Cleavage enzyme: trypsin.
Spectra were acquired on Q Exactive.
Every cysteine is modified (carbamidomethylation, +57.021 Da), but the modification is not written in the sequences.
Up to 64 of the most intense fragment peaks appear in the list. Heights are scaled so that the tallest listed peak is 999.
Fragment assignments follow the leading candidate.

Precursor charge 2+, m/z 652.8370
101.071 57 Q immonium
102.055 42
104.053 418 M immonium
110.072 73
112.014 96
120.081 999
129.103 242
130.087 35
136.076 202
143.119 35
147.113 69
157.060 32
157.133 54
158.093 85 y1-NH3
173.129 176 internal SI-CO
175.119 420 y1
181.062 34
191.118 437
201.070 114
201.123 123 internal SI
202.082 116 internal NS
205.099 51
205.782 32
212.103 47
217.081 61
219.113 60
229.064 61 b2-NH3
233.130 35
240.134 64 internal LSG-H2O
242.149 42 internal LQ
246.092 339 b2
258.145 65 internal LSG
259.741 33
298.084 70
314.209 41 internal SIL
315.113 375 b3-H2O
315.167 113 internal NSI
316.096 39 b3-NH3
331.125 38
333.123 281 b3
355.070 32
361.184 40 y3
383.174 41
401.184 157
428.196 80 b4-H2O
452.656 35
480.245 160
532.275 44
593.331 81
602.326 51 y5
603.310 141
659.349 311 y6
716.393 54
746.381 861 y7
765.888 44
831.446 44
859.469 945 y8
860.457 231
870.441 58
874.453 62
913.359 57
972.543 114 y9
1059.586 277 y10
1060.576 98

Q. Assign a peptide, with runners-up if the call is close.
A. MNSILSGLQADR [99%]